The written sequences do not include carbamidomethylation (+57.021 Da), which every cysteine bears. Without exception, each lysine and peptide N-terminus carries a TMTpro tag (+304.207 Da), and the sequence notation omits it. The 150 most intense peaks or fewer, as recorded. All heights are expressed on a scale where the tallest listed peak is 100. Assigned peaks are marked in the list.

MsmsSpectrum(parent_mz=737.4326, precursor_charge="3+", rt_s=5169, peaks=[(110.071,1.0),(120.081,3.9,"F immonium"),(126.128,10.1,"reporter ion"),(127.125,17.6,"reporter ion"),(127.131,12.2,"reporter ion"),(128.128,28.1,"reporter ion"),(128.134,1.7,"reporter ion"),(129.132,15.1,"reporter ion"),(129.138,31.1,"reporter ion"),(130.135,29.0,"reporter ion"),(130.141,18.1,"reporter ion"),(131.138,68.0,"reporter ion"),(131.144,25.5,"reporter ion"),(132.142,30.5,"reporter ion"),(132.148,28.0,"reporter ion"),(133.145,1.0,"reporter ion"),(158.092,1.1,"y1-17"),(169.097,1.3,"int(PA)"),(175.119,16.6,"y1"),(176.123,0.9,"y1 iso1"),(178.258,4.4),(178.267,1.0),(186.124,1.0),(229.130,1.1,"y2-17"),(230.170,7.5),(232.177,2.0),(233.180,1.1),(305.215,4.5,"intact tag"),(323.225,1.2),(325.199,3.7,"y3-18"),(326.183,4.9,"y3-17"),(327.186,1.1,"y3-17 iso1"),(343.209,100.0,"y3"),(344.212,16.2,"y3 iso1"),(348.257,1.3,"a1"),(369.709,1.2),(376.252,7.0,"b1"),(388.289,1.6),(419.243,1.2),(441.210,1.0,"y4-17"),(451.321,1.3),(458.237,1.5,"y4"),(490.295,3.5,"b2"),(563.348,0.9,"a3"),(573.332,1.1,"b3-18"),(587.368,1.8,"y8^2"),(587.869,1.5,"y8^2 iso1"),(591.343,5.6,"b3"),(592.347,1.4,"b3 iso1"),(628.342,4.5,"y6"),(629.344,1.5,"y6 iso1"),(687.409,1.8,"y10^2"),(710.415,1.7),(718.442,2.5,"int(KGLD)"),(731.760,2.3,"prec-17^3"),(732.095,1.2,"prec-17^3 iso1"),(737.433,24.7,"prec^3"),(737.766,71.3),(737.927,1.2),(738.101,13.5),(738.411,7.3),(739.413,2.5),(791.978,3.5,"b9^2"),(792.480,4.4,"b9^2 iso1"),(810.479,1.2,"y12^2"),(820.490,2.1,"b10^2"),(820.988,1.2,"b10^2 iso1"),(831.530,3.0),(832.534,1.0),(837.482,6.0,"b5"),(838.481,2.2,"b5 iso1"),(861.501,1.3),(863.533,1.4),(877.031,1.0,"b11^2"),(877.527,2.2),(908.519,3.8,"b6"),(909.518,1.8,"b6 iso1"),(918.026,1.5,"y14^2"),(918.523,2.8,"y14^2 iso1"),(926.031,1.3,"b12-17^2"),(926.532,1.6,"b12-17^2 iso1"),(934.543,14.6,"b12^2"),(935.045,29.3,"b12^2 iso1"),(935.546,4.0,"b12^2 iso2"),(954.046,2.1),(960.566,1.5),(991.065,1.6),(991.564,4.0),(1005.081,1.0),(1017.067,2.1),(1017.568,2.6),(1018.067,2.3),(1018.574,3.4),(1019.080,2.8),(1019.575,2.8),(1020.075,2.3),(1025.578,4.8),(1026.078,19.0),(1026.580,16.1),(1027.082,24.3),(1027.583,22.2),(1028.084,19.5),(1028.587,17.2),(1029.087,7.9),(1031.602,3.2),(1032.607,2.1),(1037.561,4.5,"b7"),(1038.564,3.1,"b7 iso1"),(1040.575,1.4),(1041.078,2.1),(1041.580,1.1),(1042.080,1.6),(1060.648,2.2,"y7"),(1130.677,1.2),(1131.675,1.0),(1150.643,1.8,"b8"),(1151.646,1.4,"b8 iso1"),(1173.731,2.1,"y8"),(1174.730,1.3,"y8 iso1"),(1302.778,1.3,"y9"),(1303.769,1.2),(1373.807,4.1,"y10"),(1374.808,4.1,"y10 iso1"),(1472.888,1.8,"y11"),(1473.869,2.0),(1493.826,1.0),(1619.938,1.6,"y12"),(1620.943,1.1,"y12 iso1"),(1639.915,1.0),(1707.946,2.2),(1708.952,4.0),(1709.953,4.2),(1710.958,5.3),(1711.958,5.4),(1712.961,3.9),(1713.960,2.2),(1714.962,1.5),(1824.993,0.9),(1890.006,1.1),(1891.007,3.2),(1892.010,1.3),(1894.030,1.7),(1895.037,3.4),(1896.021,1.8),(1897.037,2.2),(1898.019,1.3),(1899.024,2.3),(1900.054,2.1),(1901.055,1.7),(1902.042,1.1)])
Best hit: ANTFVAELKGLDPAR
Confidence: 0.99
Chemical formula: C87[13C]14H166N22[15N]4O28 | Theoretical neutral mass: 2209.2716 Da | Error: +2.0 ppm | Explained intensity: 64% | Precursor neutral mass: 2209.276 Da

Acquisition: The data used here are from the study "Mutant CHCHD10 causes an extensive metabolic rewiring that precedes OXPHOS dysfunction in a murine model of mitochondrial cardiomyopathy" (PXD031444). The sample material stems from Mus musculus. Digestion protease: trypsin. The fragmentation method was HCD, and the measurements were made on Orbitrap Fusion Lumos.